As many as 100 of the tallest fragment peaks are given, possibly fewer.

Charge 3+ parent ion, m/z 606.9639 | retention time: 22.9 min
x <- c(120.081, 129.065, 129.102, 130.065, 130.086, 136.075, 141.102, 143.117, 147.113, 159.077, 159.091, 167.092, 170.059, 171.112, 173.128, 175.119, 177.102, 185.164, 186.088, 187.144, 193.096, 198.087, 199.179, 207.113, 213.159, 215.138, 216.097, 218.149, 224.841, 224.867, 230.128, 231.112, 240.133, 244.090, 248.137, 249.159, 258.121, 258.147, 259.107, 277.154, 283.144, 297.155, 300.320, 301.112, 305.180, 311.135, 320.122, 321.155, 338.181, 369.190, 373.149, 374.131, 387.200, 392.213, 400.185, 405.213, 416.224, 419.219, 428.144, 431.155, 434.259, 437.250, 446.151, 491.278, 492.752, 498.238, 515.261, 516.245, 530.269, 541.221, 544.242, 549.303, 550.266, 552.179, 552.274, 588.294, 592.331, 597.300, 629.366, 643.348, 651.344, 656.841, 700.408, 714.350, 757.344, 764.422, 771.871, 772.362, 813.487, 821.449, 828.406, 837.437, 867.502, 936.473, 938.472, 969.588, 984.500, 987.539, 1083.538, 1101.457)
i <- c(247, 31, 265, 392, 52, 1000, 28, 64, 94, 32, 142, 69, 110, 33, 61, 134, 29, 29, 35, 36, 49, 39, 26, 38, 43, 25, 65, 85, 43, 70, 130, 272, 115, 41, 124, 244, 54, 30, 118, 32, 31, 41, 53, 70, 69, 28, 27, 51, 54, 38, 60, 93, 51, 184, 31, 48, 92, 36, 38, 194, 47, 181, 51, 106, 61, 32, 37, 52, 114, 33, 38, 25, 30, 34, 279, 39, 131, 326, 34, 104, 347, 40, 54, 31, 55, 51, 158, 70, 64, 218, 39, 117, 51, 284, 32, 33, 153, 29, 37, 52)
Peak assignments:
F immonium: 120.081
Y immonium: 136.075
y1: 175.119
a2: 249.159
b2: 277.154
y4: 416.224
y7²⁺: 419.219
int. DDNT: 446.151
y8²⁺: 492.752
y5: 530.269
y9²⁺: 549.303
y6: 643.348
y11²⁺: 656.841
y12²⁺: 714.350
y13²⁺: 771.871
y14²⁺: 828.406
y7: 837.437
y8: 984.500
Peptide matches:
1. YLDDNTIFH(+57.02)LNPSGR - 0.75
2. another sequence or form - 0.25
Precursor neutral mass: 1817.870 Da

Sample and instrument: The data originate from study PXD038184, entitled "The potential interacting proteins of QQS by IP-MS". Sampled organism(s): Arabidopsis thaliana. Conditions of this sample: material: anthers; time: flower stage 12-15; extract: immunoprecipitate. Enzyme: trypsin. Mass spectrometer LTQ, fragmentation HCD.